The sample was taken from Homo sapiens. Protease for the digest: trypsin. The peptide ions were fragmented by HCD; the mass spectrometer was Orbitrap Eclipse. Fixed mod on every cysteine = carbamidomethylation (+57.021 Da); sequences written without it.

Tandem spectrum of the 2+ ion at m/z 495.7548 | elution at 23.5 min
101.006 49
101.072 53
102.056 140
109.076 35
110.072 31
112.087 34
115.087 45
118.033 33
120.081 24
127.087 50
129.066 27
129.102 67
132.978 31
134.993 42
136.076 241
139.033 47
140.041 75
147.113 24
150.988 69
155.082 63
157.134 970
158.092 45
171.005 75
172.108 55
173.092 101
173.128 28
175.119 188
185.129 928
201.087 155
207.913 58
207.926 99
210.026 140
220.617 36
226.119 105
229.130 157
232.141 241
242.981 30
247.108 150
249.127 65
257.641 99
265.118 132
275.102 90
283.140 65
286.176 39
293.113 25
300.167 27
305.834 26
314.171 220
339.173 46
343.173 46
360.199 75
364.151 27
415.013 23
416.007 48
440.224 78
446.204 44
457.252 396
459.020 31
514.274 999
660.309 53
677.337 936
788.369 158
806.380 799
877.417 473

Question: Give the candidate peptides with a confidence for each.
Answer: LAEYGPQGR 0.99

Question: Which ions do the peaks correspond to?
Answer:
- 175.119: y1
- 232.141: y2
- 360.199: y3
- 457.252: y4
- 229.130: y4++
- 514.274: y5
- 257.641: y5++
- 677.337: y6
- 339.173: y6++
- 806.380: y7
- 877.417: y8
- 185.129: b2
- 314.171: b3
- 158.092: y1-NH3
- 343.173: y3-NH3
- 440.224: y4-NH3
- 220.617: y4-NH3++
- 249.127: y5-NH3++
- 660.309: y6-NH3
- 788.369: y7-H2O
- 157.134: a2
- 286.176: a3
- 127.087: internal GP-CO
- 155.082: internal GP
- 173.092: internal AE-CO
- 201.087: internal AE
- 226.119: internal PQ
- 265.118: internal EY-CO
- 275.102: internal EY-H2O
- 283.140: internal GPQ
- 293.113: internal EY
- 364.151: internal AEY
- 446.204: internal YGPQ
- 101.072: imm Q
- 102.056: imm E
- 112.087: imm R-NH3
- 136.076: imm Y